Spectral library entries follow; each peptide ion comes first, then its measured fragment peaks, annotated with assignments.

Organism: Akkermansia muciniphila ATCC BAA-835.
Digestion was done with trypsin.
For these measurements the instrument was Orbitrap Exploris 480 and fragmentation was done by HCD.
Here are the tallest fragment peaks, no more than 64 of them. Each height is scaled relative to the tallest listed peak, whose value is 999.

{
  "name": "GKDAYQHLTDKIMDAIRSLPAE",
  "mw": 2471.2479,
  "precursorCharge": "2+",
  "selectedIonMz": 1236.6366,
  "peak_list": [[129.102, 259], [136.075, 226, "immonium Y"], [137.410, 221], [137.450, 222], [137.465, 454], [137.521, 255], [185.092, 141], [226.119, 292], [237.123, 236], [265.118, 247], [309.156, 129], [316.151, 141, "y3"], [327.166, 221], [348.154, 189], [422.241, 125], [431.192, 283], [440.251, 131], [449.203, 354], [458.276, 192], [523.286, 211], [544.278, 201], [552.295, 125], [562.288, 210], [622.354, 173], [648.346, 135], [663.311, 195, "b6"], [785.424, 156], [800.372, 311, "b7"], [856.489, 745, "y8"], [860.442, 145], [885.443, 127], [913.456, 384, "b8"], [971.507, 156, "y9"], [979.502, 155], [985.477, 233], [985.812, 124], [1014.520, 201, "b9"], [1065.064, 129], [1070.552, 247, "b19-NH3^2"], [1079.074, 614, "b19^2"], [1079.558, 999], [1080.038, 377], [1086.571, 252, "y19^2"], [1087.063, 456, "y19^2 13C"], [1087.551, 298], [1102.560, 225, "y10"], [1129.523, 365, "b10"], [1144.575, 225], [1163.629, 179], [1194.085, 150], [1215.631, 167, "y11"], [1216.639, 169, "y11 13C"], [1227.632, 409, "precursor-H2O^2"], [1228.132, 879, "precursor-NH3^2"], [1343.734, 399, "y12"], [1458.753, 159, "y13"], [1477.224, 269], [1477.722, 600], [1484.751, 145], [1559.803, 267, "y14"], [1616.798, 240, "b14"], [1617.747, 201], [1672.921, 185, "y15"], [1809.975, 144, "y16"]]
}
ID confidence: 0.98

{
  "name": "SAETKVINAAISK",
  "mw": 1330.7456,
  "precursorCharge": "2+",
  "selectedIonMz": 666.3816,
  "peak_list": [[102.055, 85, "immonium E"], [110.071, 65], [129.102, 738, "y1-H2O"], [130.086, 115, "y1-NH3"], [131.081, 238, "a2"], [147.113, 286, "y1"], [159.077, 416, "b2"], [175.119, 129], [201.123, 58, "internal IS"], [212.140, 53, "internal TK-H2O"], [213.087, 60, "internal ET-H2O"], [216.134, 151, "y2-H2O"], [230.150, 284, "internal TK"], [231.098, 74, "internal ET"], [234.145, 852, "y2"], [288.119, 307, "b3"], [329.220, 54, "y3-H2O"], [341.183, 53], [347.229, 262, "y3"], [370.209, 113, "internal INAA"], [371.159, 77, "b4-H2O"], [389.167, 277, "b4"], [418.267, 129, "y4"], [420.226, 58], [457.752, 168, "b9^2"], [469.278, 113], [472.303, 126, "y9^2"], [489.306, 100, "y5"], [493.271, 96, "b10^2"], [499.250, 101, "b5-H2O"], [517.262, 119, "b5"], [522.825, 414, "y10^2"], [578.340, 242, "y11-H2O^2"], [582.361, 59], [587.345, 244, "y11^2"], [597.371, 54], [598.320, 120, "b6-H2O"], [603.346, 313, "y6"], [616.331, 387, "b6"], [622.866, 111, "y12^2"], [648.358, 124], [648.869, 55], [649.341, 68], [657.378, 360, "precursor-H2O^2"], [698.415, 65, "y7-H2O"], [710.455, 60], [716.431, 710, "y7"], [729.414, 195, "b7"], [797.491, 54, "y8-H2O"], [815.500, 999, "y8"], [843.452, 76, "b8"], [913.403, 314], [914.493, 151, "b9"], [943.595, 444, "y9"], [967.532, 55], [968.508, 139, "b10-NH3"], [985.533, 440, "b10"], [1044.642, 300, "y10"], [1076.466, 215], [1081.599, 61, "b11-NH3"], [1098.616, 205, "b11"], [1173.689, 93, "y11"], [1185.645, 65, "b12"], [1204.514, 95]]
}
ID confidence: 0.99

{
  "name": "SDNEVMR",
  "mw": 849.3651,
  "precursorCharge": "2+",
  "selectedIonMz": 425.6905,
  "peak_list": [[104.053, 75, "immonium M"], [110.071, 61], [115.050, 91], [116.071, 65], [120.081, 133], [129.102, 211], [130.086, 123], [131.081, 87], [143.082, 45], [147.113, 421], [157.061, 423], [157.134, 364], [175.071, 329, "a2"], [175.119, 353, "y1"], [185.056, 43, "b2-H2O"], [185.128, 137], [187.145, 56], [195.088, 58], [203.066, 386, "b2"], [205.097, 92], [218.150, 52], [221.077, 165], [244.093, 81, "internal NE"], [251.121, 325], [260.088, 66], [266.124, 75], [279.117, 83], [286.629, 44], [289.132, 82, "y2-NH3"], [292.130, 43], [294.181, 299], [306.159, 519, "y2"], [306.650, 50], [307.157, 41], [307.632, 67], [308.167, 93], [316.145, 40, "y5-NH3^2"], [317.109, 43, "b3"], [326.171, 41], [333.682, 140], [377.193, 51], [390.225, 127], [405.228, 515, "y3"], [407.156, 52], [412.231, 459], [446.153, 49, "b4"], [464.180, 45], [466.278, 111], [482.189, 41], [500.201, 39], [516.257, 97, "y4-H2O"], [525.314, 311], [534.271, 369, "y4"], [595.318, 178], [614.263, 39], [630.306, 40, "y5-H2O"], [631.284, 242, "y5-NH3"], [635.317, 49], [648.313, 999, "y5"], [666.357, 663], [728.303, 42], [746.312, 227, "y6-NH3"], [763.337, 237, "y6"], [774.310, 153]]
}
ID confidence: 0.99

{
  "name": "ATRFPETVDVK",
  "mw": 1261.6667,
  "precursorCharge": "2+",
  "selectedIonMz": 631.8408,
  "peak_list": [[104.017, 530], [110.071, 151], [129.102, 578, "y1-H2O"], [130.032, 65], [130.086, 197, "y1-NH3"], [143.118, 67], [147.059, 93], [147.113, 498, "y1"], [169.097, 87], [171.113, 66], [175.119, 56], [200.139, 106], [214.118, 69], [218.150, 215], [226.155, 111], [228.135, 57], [240.134, 149], [246.181, 397, "y2"], [278.154, 90, "b5-H2O^2"], [289.187, 70], [290.081, 133], [323.209, 109], [361.211, 74, "y3"], [386.240, 749], [433.210, 88], [438.751, 63], [509.251, 88, "b9^2"], [517.789, 75], [518.293, 137], [522.304, 137], [534.316, 90], [582.841, 249], [622.357, 55], [622.837, 90, "precursor-H2O^2"], [623.330, 64, "precursor-NH3^2"], [662.301, 60], [702.359, 112, "b6"], [740.429, 175], [762.416, 87], [777.424, 196], [779.438, 92], [801.762, 76], [802.101, 98], [802.428, 66], [803.408, 106, "b7"], [809.423, 58], [811.461, 71], [848.507, 106], [865.417, 319], [874.478, 81, "a8"], [875.498, 83], [876.495, 630], [902.476, 104, "b8"], [939.527, 168], [954.530, 145], [979.459, 108], [1004.546, 60], [1017.501, 999, "b9"], [1044.575, 66], [1067.619, 71], [1068.600, 82], [1092.509, 61], [1115.623, 79], [1116.581, 163, "b10"]]
}
ID confidence: 0.99